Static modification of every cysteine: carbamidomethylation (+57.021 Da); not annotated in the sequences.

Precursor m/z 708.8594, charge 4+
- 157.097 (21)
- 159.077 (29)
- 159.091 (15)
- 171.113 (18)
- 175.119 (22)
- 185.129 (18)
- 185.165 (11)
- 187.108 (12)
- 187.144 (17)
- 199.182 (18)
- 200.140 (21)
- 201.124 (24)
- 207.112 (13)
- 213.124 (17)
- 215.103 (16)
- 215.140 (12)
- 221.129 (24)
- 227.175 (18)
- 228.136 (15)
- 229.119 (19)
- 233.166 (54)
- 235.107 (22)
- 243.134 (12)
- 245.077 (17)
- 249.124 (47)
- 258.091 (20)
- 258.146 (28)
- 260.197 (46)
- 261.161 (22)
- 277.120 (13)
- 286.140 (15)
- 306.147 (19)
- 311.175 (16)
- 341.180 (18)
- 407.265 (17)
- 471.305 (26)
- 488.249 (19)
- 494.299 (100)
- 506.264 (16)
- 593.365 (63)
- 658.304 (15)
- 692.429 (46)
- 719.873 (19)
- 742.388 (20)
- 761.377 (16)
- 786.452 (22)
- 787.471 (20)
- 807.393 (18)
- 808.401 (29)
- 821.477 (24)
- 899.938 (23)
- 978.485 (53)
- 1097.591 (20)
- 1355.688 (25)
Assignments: 159.077 b2, 228.136 int(VAG), 258.146 b3, 260.197 y2, 286.140 int(DVA), 341.180 b4-H2O, 407.265 y3, 488.249 b5-H2O, 494.299 y4, 506.264 b5, 593.365 y5, 692.429 y6, 742.388 y12++, 807.393 b8, 821.477 y7, 899.938 y15++, 1097.591 y9, 1355.688 y11
Peptide call: TGVTFSDVAGVDEAKEEFEEVVSFLK, very high
Elemental formula: C127H194N28O45 | Calculated monoisotopic mass: 2831.3753 Da | Mass error: +11.7 ppm | Matched intensity: 42% | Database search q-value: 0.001 | Measured neutral mass: 2831.408 Da

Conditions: The proteins were cleaved with trypsin. The mass spectrometer was Q Exactive.